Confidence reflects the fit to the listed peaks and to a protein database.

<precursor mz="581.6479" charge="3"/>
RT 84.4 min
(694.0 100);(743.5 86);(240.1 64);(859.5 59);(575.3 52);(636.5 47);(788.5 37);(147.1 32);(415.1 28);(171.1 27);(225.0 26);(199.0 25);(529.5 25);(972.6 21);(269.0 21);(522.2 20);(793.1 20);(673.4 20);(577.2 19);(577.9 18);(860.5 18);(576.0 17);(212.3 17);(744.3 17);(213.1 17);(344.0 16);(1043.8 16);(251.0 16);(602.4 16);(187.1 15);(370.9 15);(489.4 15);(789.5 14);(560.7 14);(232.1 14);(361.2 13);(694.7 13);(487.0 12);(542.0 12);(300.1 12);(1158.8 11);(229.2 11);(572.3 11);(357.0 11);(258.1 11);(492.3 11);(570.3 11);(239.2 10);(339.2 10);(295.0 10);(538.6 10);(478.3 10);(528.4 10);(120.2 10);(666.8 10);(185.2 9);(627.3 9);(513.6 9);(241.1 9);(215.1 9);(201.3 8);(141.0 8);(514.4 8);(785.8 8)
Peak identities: 141.0 (b2-H2O), 215.1 (y2-NH3), 232.1 (y2), 240.1 (b3-H2O), 258.1 (b3), 339.2 (b4-H2O), 361.2 (y3), 487.0 (y9++), 489.4 (y4), 522.2 (y10++), 576.0 (prec-H2O+++), 602.4 (y5), 636.5 (y12++), 673.4 (y6), 694.0 (y13++), 743.5 (y14++), 788.5 (y7), 789.5 (y7 isotope), 793.1 (y15++), 859.5 (y8), 860.5 (y8 isotope), 972.6 (y9), 1043.8 (y10), 1158.8 (y11)
Putative peptide: GTVVDLDALADALKEGR (high, 99%)
PTMs: none; Elemental formula: C74H127N21O27; Backbone bonds with an ion: 14 of 16; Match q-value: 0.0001

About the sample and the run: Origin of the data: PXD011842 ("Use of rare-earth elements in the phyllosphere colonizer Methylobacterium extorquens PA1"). Biological source: Methylorubrum extorquens PA1. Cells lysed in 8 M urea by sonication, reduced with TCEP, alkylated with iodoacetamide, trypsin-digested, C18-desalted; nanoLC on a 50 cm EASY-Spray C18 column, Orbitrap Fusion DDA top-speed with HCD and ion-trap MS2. Conditions of this sample: strain: PA1; material: bacterial cells; setting: in planta (Arabidopsis thaliana phyllosphere). The proteins underwent trypsin digestion. MS instrument: Orbitrap Fusion | fragmentation: HCD. MS2 resolution: low (0.5 m/z tolerance).